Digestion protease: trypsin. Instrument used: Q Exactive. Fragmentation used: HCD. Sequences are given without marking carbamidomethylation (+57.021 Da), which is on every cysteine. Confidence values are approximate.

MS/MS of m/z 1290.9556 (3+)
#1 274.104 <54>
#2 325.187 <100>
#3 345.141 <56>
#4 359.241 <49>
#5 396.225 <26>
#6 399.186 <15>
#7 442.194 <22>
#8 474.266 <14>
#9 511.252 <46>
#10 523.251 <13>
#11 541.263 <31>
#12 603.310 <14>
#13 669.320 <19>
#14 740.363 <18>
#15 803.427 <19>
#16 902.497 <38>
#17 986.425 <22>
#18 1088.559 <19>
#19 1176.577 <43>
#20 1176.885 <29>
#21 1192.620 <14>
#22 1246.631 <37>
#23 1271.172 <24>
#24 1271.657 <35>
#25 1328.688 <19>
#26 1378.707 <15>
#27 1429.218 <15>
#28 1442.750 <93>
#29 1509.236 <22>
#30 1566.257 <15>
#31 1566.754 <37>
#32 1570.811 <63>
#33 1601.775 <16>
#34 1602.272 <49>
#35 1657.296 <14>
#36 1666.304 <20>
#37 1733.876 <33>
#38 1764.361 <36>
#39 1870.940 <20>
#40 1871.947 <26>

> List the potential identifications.
DTGAPVQADCTVDGTGALASLHYGAPVSAADVTVEDALR
Confidence: very strong, 99%
Other possibilities: none found

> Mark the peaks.
325.187 int PVQ
1442.750 y(14)
1570.811 y(16)
345.141 b(4)
274.104 b(3)
359.241 y(3)
1602.272 y(32)^2 isotope
511.252 int PVQAD
902.497 y(8)
1566.754 y(31)^2 isotope
1246.631 y(12)
1733.876 y(17)
541.263 b(6)
396.225 int APVQ
1871.947 y(18) isotope
442.194 b(5)
1870.940 y(18)
803.427 y(7)
669.320 b(7)
1088.559 y(10)
740.363 b(8)
1601.775 y(32)^2
1566.257 y(31)^2
1657.296 y(33)-NH3^2
603.310 y(5)
474.266 y(4)
523.251 b(6)-H2O

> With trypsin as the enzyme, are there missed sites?
No.

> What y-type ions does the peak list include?
y3, y4, y5, y7, y8, y10, y12, y14, y16, y17, y18, y31 and y32.